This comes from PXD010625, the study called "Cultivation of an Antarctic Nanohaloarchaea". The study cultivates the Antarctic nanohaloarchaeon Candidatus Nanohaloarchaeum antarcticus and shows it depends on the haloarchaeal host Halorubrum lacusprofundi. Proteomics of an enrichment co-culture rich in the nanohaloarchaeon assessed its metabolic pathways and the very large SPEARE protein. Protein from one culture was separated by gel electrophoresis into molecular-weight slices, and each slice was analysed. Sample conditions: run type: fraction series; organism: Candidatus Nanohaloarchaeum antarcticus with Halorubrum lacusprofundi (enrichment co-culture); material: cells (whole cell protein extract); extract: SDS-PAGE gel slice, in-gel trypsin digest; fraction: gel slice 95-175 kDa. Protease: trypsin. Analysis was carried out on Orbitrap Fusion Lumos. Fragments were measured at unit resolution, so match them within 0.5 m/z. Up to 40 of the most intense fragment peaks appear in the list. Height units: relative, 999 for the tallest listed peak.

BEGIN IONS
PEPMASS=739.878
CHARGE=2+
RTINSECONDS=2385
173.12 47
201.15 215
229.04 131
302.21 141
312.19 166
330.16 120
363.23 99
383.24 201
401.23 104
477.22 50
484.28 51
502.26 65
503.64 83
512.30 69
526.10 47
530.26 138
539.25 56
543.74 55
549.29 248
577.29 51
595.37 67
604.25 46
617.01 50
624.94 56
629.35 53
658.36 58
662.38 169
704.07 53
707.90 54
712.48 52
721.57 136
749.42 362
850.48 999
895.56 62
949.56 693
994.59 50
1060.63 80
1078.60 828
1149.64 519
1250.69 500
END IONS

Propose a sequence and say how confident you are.
1) DITAEVTSLWSTR | almost certain

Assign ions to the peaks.
201.15 → a2
229.04 → b2
302.21 → a3
312.19 → b3-H2O
330.16 → b3
363.23 → y3
383.24 → b4-H2O
401.23 → b4
502.26 → a5
512.30 → b5-H2O
530.26 → b5
549.29 → y4
617.01 → y11-H2O^2+
629.35 → b6
662.38 → y5
712.48 → b7-H2O
749.42 → y6
850.48 → y7
949.56 → y8
1060.63 → y9-H2O
1078.60 → y9
1149.64 → y10
1250.69 → y11

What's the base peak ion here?
It is y7 at m/z 850.48: the last 7 residues (TSLWSTR), charge 1+.